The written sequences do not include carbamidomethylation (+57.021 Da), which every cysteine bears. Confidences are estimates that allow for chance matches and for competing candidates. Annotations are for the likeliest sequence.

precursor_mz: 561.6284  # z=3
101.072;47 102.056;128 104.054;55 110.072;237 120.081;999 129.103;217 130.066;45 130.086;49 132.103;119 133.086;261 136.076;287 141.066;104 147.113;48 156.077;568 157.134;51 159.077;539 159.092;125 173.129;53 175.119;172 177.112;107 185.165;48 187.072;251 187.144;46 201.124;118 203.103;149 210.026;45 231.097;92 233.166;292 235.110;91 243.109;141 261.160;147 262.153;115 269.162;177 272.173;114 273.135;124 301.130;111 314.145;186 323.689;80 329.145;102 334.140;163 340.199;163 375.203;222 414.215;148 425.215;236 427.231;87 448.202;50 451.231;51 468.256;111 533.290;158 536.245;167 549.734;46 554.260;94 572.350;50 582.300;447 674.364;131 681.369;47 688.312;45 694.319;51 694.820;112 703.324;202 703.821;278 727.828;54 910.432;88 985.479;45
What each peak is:
- Imm-Q, 101.072
- Imm-H, 110.072
- Imm-F, 120.081
- y1, 156.077
- Imm-W, 159.092
- a2, 233.166
- b2, 261.160
- y2, 269.162
- int NQA, 314.145
- int VDN, 329.145
- y3, 340.199
- b3, 375.203
- int NWI, 414.215
- int NQAL, 427.231
- y4-NH3, 451.231
- y4, 468.256
- y5, 582.300
- b5, 674.364
- y6, 681.369
- y8, 910.432
- b8-NH3, 985.479
Putative peptide: LFNWIVDNVNQALH
How sure: confident
PTMs: none
Formula: C78H115N21O21
Precursor mass error: +3.4 ppm
Explained intensity: 45%
Source protein: Unconventional myosin-Va (MYO5A, Q9Y4I1)
Protein positions: 411-424
Species: Homo sapiens
Measured neutral mass: 1681.863 Da
Order not shown by the fragments: L1-F2, W4-I5, D7-N8

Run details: The sample was obtained from Homo sapiens. Sample details: strain: HUVEC; material: endothelial cell lysate immunoprecipitate; method: nanoLC-MS/MS Q Exactive, label-free DDA. Peptides were fragmented with HCD.